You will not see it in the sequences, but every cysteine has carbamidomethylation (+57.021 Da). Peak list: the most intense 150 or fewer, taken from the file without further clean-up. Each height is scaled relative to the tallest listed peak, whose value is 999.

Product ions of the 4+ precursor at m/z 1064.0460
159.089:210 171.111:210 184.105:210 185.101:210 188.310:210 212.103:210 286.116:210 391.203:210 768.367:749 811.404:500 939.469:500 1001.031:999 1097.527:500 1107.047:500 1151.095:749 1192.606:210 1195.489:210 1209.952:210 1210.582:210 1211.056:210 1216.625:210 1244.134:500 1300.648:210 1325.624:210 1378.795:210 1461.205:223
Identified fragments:
- 159.089: imm(W)
- 212.103: internal PN
- 391.203: b4
- 1001.031: y19 2+
- 1097.527: y10
- 1107.047: y21-NH3 2+
- 1151.095: y22 2+
- 1210.582: b12-H2O
- 1244.134: y23 2+
- 1300.648: y24 2+
- 1325.624: y12
Best hit: ATFAAIGNTYAFLTPNLWAQTPLAPSPLEVYAEEASGSKR
ID confidence: 0.60
Could also be: none of these, 0.40
Precursor neutral mass: 4252.155 Da

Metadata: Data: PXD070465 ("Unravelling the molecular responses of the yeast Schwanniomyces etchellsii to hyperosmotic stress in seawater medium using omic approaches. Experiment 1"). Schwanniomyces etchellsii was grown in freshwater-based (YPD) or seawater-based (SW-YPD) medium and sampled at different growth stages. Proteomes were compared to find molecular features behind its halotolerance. Experimental condition: organism: Schwanniomyces etchellsii; strain: CECT 11406; material: yeast cells. The peptides come from proteins digested with trypsin. Mass spectrometer: TripleTOF 6600+.